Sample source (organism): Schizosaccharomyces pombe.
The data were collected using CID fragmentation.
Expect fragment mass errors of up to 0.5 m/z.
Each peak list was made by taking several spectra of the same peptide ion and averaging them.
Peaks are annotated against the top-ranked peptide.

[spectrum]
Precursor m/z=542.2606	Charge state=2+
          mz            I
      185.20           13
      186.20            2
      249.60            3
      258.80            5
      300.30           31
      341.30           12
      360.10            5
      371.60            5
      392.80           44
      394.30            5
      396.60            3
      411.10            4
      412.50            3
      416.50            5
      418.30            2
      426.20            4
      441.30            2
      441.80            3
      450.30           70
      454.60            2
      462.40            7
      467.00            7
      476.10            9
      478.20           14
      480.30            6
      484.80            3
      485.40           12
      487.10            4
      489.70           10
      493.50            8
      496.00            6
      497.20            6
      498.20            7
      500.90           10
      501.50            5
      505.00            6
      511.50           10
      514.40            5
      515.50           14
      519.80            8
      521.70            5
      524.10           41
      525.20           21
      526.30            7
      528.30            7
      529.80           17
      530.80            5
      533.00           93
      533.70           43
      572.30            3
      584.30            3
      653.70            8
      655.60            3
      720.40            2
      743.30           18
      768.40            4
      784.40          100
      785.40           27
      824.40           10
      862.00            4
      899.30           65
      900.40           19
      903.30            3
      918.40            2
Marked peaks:
b2	185.20
b3	300.30
y3	341.30
y7 2+	392.80
y8 2+	450.30
prec-H2O 2+	533.00
y5	572.30
b7	743.30
y7	784.40
y7 13C	785.40
y8	899.30
y8 13C	900.40
Proposed peptides:
  ALDPDAC(cam)PPK (prob. 98%)
Residues the ladder does not order: A1-L2, P4-D5, A6-C7, P8-K10